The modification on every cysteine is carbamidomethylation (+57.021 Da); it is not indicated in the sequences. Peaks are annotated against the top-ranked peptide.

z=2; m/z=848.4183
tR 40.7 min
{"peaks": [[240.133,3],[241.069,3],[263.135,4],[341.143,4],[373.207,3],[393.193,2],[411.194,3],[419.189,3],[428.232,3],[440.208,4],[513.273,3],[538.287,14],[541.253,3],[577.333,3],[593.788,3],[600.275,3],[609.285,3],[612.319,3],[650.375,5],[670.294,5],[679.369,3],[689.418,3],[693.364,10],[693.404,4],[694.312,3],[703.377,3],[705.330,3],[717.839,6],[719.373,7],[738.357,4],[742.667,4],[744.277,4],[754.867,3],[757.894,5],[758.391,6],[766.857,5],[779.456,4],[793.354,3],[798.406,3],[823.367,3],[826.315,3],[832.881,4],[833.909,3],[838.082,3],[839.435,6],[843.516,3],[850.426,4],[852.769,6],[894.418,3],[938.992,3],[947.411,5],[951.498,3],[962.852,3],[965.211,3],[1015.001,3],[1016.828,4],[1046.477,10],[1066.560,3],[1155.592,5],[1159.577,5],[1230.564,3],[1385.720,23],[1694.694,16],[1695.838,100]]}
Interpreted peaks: y4 538.29, y9 1155.59, b6 541.25, b7 +E 670.29, b13 1385.72, b13^2+ 693.36, b14^2+ +E 757.89, prec-H2O^2+ 839.44, prec 1695.84, b14^2+ isotope 758.39
Possible sequences:
  TPGGEVEFEVIKVEY	0.25
Precursor neutral mass: 1694.822 Da

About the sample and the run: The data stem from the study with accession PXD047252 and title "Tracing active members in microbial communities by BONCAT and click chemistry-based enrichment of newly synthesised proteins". The study covers Saccharomyces cerevisiae and Escherichia coli str. K-12 substr. W3110. Sample conditions: extract: newly synthesised protein eluate (amino acid-blocked streptavidin beads). Proteins were proteolysed with trypsin. The data come from Bruker Daltonics timsTOF series.